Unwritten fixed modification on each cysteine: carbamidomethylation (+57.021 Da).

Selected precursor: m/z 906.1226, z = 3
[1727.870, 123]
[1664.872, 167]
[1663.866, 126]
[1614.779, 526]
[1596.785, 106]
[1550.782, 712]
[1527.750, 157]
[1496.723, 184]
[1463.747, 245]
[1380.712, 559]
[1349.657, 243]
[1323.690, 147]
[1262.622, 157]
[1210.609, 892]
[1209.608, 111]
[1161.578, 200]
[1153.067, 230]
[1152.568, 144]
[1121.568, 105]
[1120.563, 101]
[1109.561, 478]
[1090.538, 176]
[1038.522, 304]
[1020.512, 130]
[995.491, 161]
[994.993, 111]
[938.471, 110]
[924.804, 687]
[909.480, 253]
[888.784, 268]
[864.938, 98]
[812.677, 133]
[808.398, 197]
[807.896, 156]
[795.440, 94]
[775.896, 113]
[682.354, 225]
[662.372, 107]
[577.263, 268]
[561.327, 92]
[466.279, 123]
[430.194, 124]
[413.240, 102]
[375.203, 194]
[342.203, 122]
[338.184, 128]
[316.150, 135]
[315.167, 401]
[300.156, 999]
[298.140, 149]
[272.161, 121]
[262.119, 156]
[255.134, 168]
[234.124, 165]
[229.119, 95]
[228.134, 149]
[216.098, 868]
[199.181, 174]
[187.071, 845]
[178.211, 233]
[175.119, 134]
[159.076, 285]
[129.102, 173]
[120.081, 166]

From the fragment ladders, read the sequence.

A neutral mass of 2715.346 Da follows from the precursor at m/z 906.1226 with charge 3+.

Start at 19.018 (water plus a proton) and follow the y series from the C-terminus:
y1 175.119: +156.101 = R
y2 338.184: +163.065 = Y
y3 466.279: +128.095 = K
y5 682.354: +216.075 = a mass that would fit D + T, or E + S
y6 795.440: +113.086 = L/I
y7 909.480: +114.040 = N
y8 1038.522: +129.042 = E
y9 1109.561: +71.039 = A
y10 1210.609: +101.048 = T
y11 1323.690: +113.081 = L/I
y12 1380.712: +57.022 = G
y13 1527.750: +147.038 = M(+15.99)
y14 1614.779: +87.029 = S
y15 1727.870: +113.091 = L/I
From the last y ion to the intact peptide (MH+): 988.48 = an unread stretch

Reading from the N-terminal end, the b series starts at a proton (1.007):
b 187.071: +186.064 = a mass that would fit W, or A + D, or E + G
b 300.156: +113.085 = L/I
b 413.240: +113.084 = L/I

Joining the ladders at b 413.240 and y 1727.870: 576.25 = an unread stretch

Putting the steps together: <186.064>LL<576.25>LSM(+15.99)GLTAENL<216.075>KYR. This is not a full sequence. Mass does not tell L from I, so L stands for either.

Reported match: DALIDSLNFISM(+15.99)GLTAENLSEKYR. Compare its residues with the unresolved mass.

Gap 186.064 -> DA (186.064)
Gap 576.25 -> DSLNF (576.254)
Gap 216.075 -> SE (216.075)
Calculated mass 2715.343 Da; observed 2715.346 Da.

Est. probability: 99%
Ion assignments: 120.081 is immonium F | 159.076 is a2 | 175.119 is y1 | 187.071 is b2 | 228.134 is int. LN | 229.119 is int. ID | 234.124 is int. NF-CO | 262.119 is int. NF | 272.161 is a3 | 298.140 is int. IDS-H2O | 300.156 is b3 | 315.167 is int. SLN | 316.150 is int. IDS | 338.184 is y2 | 342.203 is int. LID | 375.203 is int. LNF | 413.240 is b4 | 430.194 is int. DSLN | 466.279 is y3 | 682.354 is y5 | 775.896 is y14-CH4SO++ | 795.440 is y6 | 807.896 is y14++ | 808.398 is y14++ isotope | 909.480 is y7 | 994.993 is y17++ | 995.491 is y17++ isotope | 1020.512 is y8-H2O | 1038.522 is y8 | 1109.561 is y9 | 1120.563 is y20-CH4SO++ | 1152.568 is y20++ | 1153.067 is y20++ isotope | 1210.609 is y10 | 1262.622 is b23-H2O++ | 1323.690 is y11 | 1380.712 is y12 | 1463.747 is y13-CH4SO | 1527.750 is y13 | 1550.782 is y14-CH4SO | 1596.785 is y14-H2O | 1614.779 is y14 | 1663.866 is y15-CH4SO | 1664.872 is y15-CH4SO isotope | 1727.870 is y15